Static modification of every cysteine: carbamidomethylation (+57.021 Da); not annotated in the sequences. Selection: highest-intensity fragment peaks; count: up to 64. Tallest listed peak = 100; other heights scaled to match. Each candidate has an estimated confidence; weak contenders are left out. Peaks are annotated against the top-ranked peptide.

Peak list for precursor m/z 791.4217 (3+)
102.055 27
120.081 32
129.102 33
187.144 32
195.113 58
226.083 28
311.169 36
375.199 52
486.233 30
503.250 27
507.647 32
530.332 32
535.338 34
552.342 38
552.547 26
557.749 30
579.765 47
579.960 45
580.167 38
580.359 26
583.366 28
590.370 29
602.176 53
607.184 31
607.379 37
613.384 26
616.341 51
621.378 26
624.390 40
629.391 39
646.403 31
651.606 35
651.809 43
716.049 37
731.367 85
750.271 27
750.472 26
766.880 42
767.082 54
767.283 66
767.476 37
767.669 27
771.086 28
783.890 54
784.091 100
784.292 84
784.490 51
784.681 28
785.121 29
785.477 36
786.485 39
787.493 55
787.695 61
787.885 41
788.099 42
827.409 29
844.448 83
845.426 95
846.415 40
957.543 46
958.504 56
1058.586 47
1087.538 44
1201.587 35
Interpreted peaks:
375.199: y3 +NNK
503.250: y4 +Q
616.341: y5 +L
844.448: y7 +LD
957.543: y8 +L
1058.586: y9 +T
731.367: b7
845.426: b8 +N
958.504: b9 +L
1087.538: b10 +E
1201.587: b11 +N
129.102: y1-18
486.233: y4-17
827.409: b8-18
102.055: imm(E)
120.081: imm(F)
Leading candidate: IPQGTFSNLENLTLLDLQNNK
Probability: 0.99
Chemical formula: C104H170N28O35 | Calculated mass: 2371.2383 Da | Precursor mass error: +2.1 ppm | Matched intensity: 29% | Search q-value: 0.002 | Source protein: Keratocan (KERA, O60938) | Protein's organism: Homo sapiens | Observed mass: 2371.243 Da

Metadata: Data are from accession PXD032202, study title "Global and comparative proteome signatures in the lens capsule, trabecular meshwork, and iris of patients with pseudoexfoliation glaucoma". Organism: Homo sapiens. Label-free proteomics of human eye tissues (lens capsule, trabecular meshwork, iris) from patients with pseudoexfoliation, pseudoexfoliation glaucoma and controls. The design compares glaucoma with pseudoexfoliation and with controls to find protein markers. Conditions of this sample: clinical group: pseudoexfoliation glaucoma. Proteins were cut into peptides with trypsin. The spectra come from Q Exactive, and fragmentation was by HCD.